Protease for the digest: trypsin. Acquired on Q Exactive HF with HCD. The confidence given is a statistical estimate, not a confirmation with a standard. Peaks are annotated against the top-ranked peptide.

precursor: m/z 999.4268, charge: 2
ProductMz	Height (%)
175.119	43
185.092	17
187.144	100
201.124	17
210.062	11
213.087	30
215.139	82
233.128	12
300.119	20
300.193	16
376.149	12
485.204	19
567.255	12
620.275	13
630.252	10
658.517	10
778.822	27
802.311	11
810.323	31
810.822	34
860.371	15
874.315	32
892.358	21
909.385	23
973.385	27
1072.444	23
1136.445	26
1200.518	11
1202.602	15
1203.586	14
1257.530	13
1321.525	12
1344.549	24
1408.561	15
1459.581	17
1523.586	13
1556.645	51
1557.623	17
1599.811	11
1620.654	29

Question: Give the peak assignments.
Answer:
* 175.119 = y1
* 185.092 = int. PD-CO
* 187.144 = a2
* 213.087 = int. PD
* 215.139 = b2
* 300.119 = int. PDS
* 376.149 = int. YPD
* 567.255 = y4
* 778.822 = y13-CH4SO++
* 802.311 = y13-NH3++
* 810.323 = y6-CH4SO
* 810.822 = y13++
* 874.315 = y6
* 892.358 = y14++
* 909.385 = y7-CH4SO
* 973.385 = y7
* 1072.444 = y8-CH4SO
* 1136.445 = y8
* 1257.530 = y10-CH4SO
* 1321.525 = y10
* 1408.561 = y11
* 1459.581 = y12-CH4SO
* 1523.586 = y12
* 1556.645 = y13-CH4SO
* 1620.654 = y13

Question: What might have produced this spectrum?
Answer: TIYPDSGQYVC(cam)M(ox)YNDR (secure)